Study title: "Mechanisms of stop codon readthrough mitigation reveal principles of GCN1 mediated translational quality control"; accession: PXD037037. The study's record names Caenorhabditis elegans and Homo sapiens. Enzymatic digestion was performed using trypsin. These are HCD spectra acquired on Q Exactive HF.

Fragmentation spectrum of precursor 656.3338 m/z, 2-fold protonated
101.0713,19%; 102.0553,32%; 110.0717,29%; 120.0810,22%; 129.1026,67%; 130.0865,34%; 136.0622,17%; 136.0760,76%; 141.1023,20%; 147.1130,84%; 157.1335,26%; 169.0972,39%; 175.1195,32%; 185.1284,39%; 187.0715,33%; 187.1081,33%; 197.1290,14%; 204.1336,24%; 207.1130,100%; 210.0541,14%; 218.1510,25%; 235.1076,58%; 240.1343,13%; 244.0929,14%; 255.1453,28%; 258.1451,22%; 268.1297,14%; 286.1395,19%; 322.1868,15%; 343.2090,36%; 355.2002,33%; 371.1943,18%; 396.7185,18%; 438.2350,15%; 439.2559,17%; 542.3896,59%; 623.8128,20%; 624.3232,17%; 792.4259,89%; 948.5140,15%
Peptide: AYEGVPAK(cm)YQK
ID confidence: likely
Precursor neutral mass: 1310.653 Da
Fragment assignments:
101.0713  imm(Q)
102.0553  imm(E)
129.1026  y1-H2O
130.0865  y1-NH3
136.0760  imm(Y)
141.1023  internal-PA-CO
147.1130  y1
169.0972  internal-PA
187.0715  internal-EG
197.1290  internal-VP
207.1130  a2
235.1076  b2
258.1451  y2-NH3
268.1297  internal-EGV-H2O
286.1395  internal-EGV
355.2002  internal-PAK(cm)
396.7185  y6^2+
438.2350  y3
792.4259  y6
948.5140  y8